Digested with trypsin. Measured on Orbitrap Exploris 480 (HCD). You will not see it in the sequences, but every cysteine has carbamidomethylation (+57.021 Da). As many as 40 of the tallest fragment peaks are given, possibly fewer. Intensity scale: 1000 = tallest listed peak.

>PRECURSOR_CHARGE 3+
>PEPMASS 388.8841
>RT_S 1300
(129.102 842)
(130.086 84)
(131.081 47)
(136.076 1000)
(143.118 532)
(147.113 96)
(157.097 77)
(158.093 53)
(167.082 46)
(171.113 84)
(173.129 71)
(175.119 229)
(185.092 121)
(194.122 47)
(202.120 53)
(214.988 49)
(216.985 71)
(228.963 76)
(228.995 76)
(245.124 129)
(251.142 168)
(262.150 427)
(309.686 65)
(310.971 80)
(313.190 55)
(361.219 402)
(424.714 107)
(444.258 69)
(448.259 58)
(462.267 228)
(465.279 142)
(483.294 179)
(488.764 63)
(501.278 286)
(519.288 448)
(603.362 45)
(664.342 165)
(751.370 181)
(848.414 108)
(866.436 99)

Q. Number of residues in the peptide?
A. It contains 11 residues.

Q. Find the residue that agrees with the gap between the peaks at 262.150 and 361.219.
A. The difference is 99.069, which corresponds to valine (V), residue mass 99.068.

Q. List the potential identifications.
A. GLKPSYGTVSR
Confidence in the match: confident

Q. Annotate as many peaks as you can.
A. 175.119 [y1]; 262.150 [y2]; 361.219 [y3]; 462.267 [y4]; 519.288 [y5]; 866.436 [y8]; 171.113 [b2]; 483.294 [b5]; 158.093 [y1-NH3]; 245.124 [y2-NH3]; 444.258 [y4-H2O]; 501.278 [y5-H2O]; 251.142 [y5-H2O^2+]; 664.342 [y6-H2O]; 751.370 [y7-H2O]; 424.714 [y8-H2O^2+]; 488.764 [y9-H2O^2+]; 465.279 [b5-H2O]; 143.118 [a2]; 157.097 [internal PS-CO]; 167.082 [internal PS-H2O]; 185.092 [internal PS]; 313.190 [internal KPS]; 136.076 [Y immonium]